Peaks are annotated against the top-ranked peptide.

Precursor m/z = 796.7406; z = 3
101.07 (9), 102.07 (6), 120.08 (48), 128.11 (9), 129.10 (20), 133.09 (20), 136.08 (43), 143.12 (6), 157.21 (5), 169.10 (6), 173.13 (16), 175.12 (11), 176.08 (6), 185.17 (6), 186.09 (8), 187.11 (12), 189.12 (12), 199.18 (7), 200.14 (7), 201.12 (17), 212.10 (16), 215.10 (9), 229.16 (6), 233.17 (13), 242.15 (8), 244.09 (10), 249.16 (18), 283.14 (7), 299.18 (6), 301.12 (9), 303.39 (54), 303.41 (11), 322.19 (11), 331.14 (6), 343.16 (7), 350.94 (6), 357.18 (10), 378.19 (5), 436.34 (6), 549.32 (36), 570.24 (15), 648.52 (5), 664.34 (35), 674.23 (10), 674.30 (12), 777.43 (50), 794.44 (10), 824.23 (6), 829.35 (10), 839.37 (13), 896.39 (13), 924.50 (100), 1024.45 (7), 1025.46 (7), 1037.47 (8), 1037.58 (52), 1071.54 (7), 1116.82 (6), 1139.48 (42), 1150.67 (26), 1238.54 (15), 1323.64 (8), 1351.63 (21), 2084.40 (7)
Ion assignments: 175.12 [y1], 322.19 [y2], 549.32 [y4], 664.34 [y5], 777.43 [y6], 924.50 [y7], 1037.58 [y8], 1150.67 [y9], 839.37 [b6], 896.39 [b7], 1024.45 [b8], 1139.48 [b9], 570.24 [b9++], 1238.54 [b10], 1351.63 [b11], 283.14 [a2], 1323.64 [a11], 186.09 [int GQ], 187.11 [int DV-CO], 215.10 [int DV], 244.09 [int DQ], 301.12 [int GQD], 343.16 [int QDV], 101.07 [Q immonium], 120.08 [F immonium], 136.08 [Y immonium], 1025.46 [b8 13C]
Call: YFRDQEGQDVLLFIDNIFR [99%]
Mods: none
Formula: C110H162N28O32
Theoretical neutral mass: 2387.1910 Da
Mass error: +3.8 ppm
Intensity explained: 61%
Backbone bonds with an ion: 12 of 18
Measured neutral mass: 2387.200 Da
Specificity: one end was not made by the enzyme

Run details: The sample was taken from Drosophila melanogaster. Proteolysis: trypsin. Fragmentation by HCD.